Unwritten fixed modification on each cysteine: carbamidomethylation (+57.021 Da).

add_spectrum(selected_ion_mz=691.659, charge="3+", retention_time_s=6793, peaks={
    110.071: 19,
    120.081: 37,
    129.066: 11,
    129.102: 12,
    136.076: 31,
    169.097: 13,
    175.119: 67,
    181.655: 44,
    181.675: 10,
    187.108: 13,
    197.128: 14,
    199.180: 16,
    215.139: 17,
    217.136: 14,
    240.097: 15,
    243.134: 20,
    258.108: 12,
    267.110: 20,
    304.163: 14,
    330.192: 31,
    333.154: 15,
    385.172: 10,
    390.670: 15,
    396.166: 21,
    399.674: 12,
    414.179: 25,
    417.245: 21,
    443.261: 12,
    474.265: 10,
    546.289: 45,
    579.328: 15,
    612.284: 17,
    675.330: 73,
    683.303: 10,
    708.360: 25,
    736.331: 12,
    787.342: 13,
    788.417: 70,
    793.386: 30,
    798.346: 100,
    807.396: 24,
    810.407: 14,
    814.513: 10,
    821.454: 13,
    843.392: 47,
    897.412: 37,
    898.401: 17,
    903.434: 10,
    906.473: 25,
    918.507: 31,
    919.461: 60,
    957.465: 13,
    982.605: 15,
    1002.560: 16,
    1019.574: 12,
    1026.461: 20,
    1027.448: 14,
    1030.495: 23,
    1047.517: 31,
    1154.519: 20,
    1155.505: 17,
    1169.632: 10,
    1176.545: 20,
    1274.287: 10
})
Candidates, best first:
* HEFPTADVEQMLEEIER, probability 99%
Modified residues: none
Molecular formula: C89H137N23O32S
Matched intensity: 58%
Protein: Putative antitoxin VapB13 (vapB13, P9WJ51)
Neutral mass: 2071.955 Da
Ions assigned:
* 798.346 = b7
* 675.330 = y5
* 788.417 = y6
* 175.119 = y1
* 919.461 = y7
* 546.289 = y4
* 897.412 = b8
* 120.081 = F immonium
* 1047.517 = y8
* 414.179 = b3
* 1030.495 = y8-NH3
* 396.166 = b3-H2O
* 417.245 = y3
* 1154.519 = b10
* 1026.461 = b9
* 267.110 = b2
* 243.134 = internal-LE
* 1176.545 = y9
* 110.071 = H immonium
* 612.284 = b5
* 215.139 = internal-LE-CO
* 390.670 = b7-H2O 2+
* 333.154 = b6-H2O 2+
* 240.097 = internal-EQ-H2O
* 304.163 = y2
* 399.674 = b7 2+
* 258.108 = internal-EQ
* 385.172 = internal-PTAD
* 683.303 = b6

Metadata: The sample originates from Mycobacterium tuberculosis H37Rv. The peptides result from digestion with trypsin. The spectra were recorded on Orbitrap Eclipse.